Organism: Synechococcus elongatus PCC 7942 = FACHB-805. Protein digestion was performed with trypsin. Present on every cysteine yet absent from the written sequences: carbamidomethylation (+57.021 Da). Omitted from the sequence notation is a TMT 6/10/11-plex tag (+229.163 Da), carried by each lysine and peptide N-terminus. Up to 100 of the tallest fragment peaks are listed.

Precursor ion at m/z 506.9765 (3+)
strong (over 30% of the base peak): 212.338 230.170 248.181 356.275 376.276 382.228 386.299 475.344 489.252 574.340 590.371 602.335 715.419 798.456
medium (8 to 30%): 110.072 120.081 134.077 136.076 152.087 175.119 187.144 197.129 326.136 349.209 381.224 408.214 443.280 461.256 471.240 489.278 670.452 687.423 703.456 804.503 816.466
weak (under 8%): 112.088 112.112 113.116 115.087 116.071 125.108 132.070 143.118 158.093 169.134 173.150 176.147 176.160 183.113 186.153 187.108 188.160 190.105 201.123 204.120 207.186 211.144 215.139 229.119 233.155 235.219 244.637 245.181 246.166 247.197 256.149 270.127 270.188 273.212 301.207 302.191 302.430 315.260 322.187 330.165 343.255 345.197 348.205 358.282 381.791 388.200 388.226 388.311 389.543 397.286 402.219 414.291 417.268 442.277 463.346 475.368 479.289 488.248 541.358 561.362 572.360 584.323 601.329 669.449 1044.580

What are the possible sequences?
DGSILTLDVK
Certainty: very high

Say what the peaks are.
376.276 y1 | 475.344 y2 | 590.371 y3 | 703.456 y4 | 804.503 y5 | 345.197 b1 | 402.219 b2 | 489.252 b3 | 602.335 b4 | 715.419 b5 | 816.466 b6 | 1044.580 b8 | 572.360 y3-H2O | 471.240 b3-H2O | 584.323 b4-H2O | 798.456 b6-H2O | 461.256 a3 | 574.340 a4 | 687.423 a5 | 330.165 TLD internal | 230.170 tag ion

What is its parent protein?
Pyruvate kinase (Synpcc7942_0098, Q31S39), residues 565 to 574.

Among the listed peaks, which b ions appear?
b1, b2, b3, b4, b5, b6 and b8.

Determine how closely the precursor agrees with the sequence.
The expected m/z is 506.9763, making the error +0.4 ppm.

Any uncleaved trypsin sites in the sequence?
No site was missed.